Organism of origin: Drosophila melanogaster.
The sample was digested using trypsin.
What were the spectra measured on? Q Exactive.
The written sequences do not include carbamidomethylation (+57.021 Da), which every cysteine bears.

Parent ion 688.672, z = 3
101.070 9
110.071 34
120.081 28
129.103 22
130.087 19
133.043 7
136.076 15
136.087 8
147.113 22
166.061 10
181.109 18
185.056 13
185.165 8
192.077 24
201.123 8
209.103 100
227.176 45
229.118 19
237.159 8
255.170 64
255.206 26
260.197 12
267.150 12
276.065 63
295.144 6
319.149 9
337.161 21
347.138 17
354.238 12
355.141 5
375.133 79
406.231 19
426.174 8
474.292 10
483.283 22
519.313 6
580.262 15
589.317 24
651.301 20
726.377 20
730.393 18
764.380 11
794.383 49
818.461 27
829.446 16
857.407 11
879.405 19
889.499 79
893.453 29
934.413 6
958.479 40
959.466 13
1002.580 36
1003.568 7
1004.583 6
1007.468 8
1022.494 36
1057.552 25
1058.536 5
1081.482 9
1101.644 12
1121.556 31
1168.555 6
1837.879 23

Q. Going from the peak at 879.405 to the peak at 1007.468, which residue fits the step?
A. Difference 128.063, in line with glutamine (Q) (residue mass 128.059).

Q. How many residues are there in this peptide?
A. The peptide is 18 residues long.

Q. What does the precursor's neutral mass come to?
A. Result 2062.994 Da; calc: (m/z − 1.00728) × 3.

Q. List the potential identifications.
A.
#1 AHQGWALDQVTMHN[Deamidated]DVLK (prob. 99%)

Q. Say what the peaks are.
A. Q immonium at 101.070, H immonium at 110.071, y1-H2O at 129.103, y1-NH3 at 130.087, y1 at 147.113, a2 at 181.109, b2 at 209.103, y2 at 260.197, b3-H2O at 319.149, b3 at 337.161, y4 at 474.292, b5 at 580.262, y5 at 589.317, b6 at 651.301, y6 at 726.377, b7 at 764.380, y7 at 857.407, b8 at 879.405, y8 at 958.479, b9 at 1007.468, y10-NH3 at 1168.555, y16-H2O at 1837.879

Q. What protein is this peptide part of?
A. Male fertility factor kl3 (kl-3, A8Y5B7), residues 4470 to 4487.

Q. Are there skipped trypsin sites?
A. Zero missed sites.

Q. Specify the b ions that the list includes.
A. b2, b3, b5, b6, b7, b8 and b9.

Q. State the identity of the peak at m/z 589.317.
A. It is y5 at m/z 589.317: the last 5 residues (NDVLK), charge 1+.